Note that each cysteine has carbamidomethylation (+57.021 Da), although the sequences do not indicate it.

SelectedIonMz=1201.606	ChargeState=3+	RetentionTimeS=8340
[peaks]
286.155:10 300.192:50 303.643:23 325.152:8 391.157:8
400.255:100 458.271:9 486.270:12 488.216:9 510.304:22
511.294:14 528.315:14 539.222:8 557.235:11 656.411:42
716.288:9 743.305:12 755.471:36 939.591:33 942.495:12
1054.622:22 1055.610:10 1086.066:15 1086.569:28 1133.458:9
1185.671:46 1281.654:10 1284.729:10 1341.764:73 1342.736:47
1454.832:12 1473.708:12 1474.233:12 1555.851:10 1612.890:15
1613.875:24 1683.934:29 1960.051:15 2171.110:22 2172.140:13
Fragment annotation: 286.16 [int(VW)], 300.19 [b3], 391.16 [int(FEN)], 400.26 [y4], 486.27 [b4], 488.22 [int(FENP)], 511.29 [y5-17], 528.32 [y5], 656.41 [y6], 755.47 [y7], 939.59 [y9], 1054.62 [y10], 1086.57 [y21^2], 1185.67 [y11], 1281.65 [y24^2], 1284.73 [y12], 1341.76 [y13], 1454.83 [y14], 1612.89 [y16], 1683.93 [y17], 1960.05 [y19], 2172.14 [y21]
Leading candidate: TVVWNGPMGVFENPDFQ(+0.98)AGTIGVMDAIVKQPGVK (0.90)
Modifications: deamidation on Q17; Calculated mass: 3601.7949 Da; Intensity explained: 69%; Protein: Phosphoglycerate kinase (pgk, Q8DVV2); Species: Streptococcus mutans

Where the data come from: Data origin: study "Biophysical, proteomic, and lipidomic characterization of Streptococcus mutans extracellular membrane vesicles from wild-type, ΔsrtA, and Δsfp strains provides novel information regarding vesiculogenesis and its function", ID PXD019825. Sample: Streptococcus mutans serotype C. Experimental condition: material: cytoplasmic membrane; medium: Terleckyj defined medium; genotype: srtA deletion. The enzyme used for digestion was trypsin. Instrument | Q Exactive HF.